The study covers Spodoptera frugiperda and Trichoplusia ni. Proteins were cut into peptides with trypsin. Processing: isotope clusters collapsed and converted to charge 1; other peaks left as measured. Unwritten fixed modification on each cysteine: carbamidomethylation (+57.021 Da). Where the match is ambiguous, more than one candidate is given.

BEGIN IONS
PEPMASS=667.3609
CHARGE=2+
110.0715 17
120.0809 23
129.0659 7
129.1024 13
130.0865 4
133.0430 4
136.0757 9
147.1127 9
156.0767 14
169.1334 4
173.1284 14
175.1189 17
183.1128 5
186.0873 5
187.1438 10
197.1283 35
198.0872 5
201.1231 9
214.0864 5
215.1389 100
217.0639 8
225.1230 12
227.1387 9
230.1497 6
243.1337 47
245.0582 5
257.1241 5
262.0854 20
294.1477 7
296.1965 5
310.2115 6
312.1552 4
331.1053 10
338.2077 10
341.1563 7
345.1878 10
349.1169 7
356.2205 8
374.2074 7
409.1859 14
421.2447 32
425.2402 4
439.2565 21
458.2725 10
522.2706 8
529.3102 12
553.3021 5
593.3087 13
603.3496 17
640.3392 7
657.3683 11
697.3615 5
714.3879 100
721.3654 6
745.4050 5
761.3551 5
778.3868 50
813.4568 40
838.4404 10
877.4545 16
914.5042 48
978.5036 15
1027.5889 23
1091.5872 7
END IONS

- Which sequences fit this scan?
  EILTVGQAISM(+15.99)R
How sure: firm, 99%
Runners-up: none found

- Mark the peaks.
  y1 = 175.12; a2 = 215.14; b2-H2O = 225.12; b2 = 243.13; int(GQA) = 257.12; b3-H2O = 338.21; y3-CH4SO = 345.19; b3 = 356.22; y3 = 409.19; b4-H2O = 439.26; y4-CH4SO = 458.27; y4 = 522.27; y5-CH4SO = 529.31; y5 = 593.31; y6-CH4SO = 657.37; y7-CH4SO = 714.39; y6 = 721.37; y7-NH3 = 761.36; y7 = 778.39; y8-CH4SO = 813.46; y8 = 877.45; y9-CH4SO = 914.50; y9 = 978.50; y10-CH4SO = 1027.59; y10 = 1091.59

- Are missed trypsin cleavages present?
  Zero.

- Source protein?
  Uncharacterized protein LOC118277469 isoform X1 (LOC118277469, A0A9R0EX24, Spodoptera frugiperda), residues 1540 to 1551; number of other genes with the same peptide: 2.

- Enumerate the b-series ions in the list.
  b2 and b3.

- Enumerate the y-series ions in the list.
  y1, y3, y4, y5, y6, y7, y8, y9 and y10.